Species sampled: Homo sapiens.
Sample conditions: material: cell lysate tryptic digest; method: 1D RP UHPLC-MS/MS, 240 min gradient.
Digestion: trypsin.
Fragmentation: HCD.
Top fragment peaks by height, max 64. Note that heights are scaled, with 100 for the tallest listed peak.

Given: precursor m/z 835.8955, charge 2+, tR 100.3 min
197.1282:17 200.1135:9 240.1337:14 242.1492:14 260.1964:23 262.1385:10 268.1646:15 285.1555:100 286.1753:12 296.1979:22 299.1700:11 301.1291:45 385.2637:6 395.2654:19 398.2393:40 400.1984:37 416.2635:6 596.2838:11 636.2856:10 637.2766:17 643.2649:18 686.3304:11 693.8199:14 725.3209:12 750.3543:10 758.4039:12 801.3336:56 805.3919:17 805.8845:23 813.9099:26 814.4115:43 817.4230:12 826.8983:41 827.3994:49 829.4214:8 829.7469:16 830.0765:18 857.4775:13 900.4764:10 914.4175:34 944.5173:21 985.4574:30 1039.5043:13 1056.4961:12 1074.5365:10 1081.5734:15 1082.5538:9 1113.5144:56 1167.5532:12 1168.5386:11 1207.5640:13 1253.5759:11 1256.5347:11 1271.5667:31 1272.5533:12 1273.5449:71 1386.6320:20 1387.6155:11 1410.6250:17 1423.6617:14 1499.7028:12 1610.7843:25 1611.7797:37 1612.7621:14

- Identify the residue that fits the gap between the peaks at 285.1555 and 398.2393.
  It works out to 113.0838, which fits leucine or isoleucine (L/I) (residue mass 113.0841).

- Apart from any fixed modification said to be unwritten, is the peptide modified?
  Yes, record carbamylation on the N-terminus and carbamidomethylation on C4.

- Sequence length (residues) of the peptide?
  The peptide has 15 residues.

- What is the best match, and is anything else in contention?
  (+43.01)-QLLC(+57.02)GAAIGTHEDDK, near certain, 99%

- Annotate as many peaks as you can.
  242.1492 int(AIG), 262.1385 y2, 285.1555 b2, 398.2393 b3, 637.2766 y12²⁺, 643.2649 y5, 686.3304 b6, 693.8199 y13²⁺, 750.3543 y14²⁺, 801.3336 y7, 826.8983 precursor-H2O²⁺, 827.3994 precursor-H2O²⁺ isotope, 914.4175 y8, 985.4574 y9, 1056.4961 y10, 1113.5144 y11, 1256.5347 y12-NH3, 1273.5449 y12, 1386.6320 y13, 1499.7028 y14

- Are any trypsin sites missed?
  None were missed.

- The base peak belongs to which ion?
  Peak m/z 285.1555 -> b2: the first 2 residues (QL), charge 1+.